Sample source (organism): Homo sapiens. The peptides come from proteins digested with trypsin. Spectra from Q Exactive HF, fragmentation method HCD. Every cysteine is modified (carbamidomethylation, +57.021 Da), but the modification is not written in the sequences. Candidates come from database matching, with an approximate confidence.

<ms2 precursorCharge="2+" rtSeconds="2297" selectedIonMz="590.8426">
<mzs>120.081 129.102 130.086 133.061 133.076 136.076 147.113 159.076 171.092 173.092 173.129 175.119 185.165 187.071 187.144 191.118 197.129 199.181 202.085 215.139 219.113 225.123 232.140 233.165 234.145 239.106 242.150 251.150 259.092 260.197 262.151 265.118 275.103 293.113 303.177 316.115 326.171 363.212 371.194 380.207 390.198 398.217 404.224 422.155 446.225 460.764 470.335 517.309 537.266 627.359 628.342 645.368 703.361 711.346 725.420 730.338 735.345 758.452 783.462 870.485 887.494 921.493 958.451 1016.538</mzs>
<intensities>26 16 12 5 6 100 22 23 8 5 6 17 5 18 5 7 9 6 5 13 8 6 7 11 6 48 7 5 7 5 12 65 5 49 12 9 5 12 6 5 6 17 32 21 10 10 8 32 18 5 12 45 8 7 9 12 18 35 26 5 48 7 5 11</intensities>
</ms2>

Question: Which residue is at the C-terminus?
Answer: Lysine, symbol K.

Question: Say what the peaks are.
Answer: 517.309: y9++; 120.081: imm. F; 783.462: y7; 147.113: y1; 398.217: b3; 129.102: y1-H2O; 130.086: y1-NH3; 233.165: a2; 460.764: y8++; 470.335: y4; 921.493: b8; 711.346: b6; 380.207: b3-H2O; 260.197: y2

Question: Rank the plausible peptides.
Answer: FIHPDTPIIK, 0.99

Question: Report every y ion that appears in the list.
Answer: y1, y2, y4, y7, y8 and y9.

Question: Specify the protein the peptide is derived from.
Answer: 5'-AMP-activated protein kinase subunit gamma-2 (PRKAG2, Q9UGJ0), residues 438 to 447.